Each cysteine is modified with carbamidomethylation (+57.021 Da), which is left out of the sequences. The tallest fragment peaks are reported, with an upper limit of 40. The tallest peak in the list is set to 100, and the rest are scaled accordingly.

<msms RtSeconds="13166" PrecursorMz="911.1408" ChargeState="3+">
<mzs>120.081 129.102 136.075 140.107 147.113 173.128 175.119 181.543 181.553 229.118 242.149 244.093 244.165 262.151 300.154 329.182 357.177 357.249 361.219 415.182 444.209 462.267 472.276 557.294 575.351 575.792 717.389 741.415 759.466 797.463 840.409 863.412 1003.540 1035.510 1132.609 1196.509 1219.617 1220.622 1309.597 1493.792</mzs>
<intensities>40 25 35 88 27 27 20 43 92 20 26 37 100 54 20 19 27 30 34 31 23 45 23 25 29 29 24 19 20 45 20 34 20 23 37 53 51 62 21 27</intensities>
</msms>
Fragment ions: 175.119 -> y(1); 262.151 -> y(2); 361.219 -> y(3); 462.267 -> y(4); 575.351 -> y(5); 759.466 -> y(6); 1003.540 -> y(8); 1219.617 -> y(10); 329.182 -> b(3); 444.209 -> b(4); 557.294 -> b(5); 741.415 -> b(7); 173.128 -> a(2); 357.177 -> int(LQD); 1220.622 -> y(10) M+1
Proposed sequence: SLQDIIAILGMDELSEEDK(+56.03)LTVSR [90%]
PTMs: propionylation on K19 | Formula: C117H199N29O43S | Share of listed intensity explained: 33% | Bond coverage: 12 of 23 | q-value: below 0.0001 | Source protein: ATP synthase F(1) complex subunit beta, mitochondrial (ATP5F1B, P06576) | Position in protein: 433-456

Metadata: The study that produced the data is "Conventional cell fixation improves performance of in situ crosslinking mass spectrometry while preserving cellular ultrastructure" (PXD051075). Organisms in this study: Escherichia coli and Homo sapiens. Sample conditions: strain: A549; material: cells; treatment: no fixation; dose: 1 mM labeling reagent; time: 30 min labeling; medium: Ham's F-12K with 10% FBS. Peptides were generated by digestion with trypsin. The measurements used Orbitrap Eclipse as the mass spectrometer and HCD for fragmentation.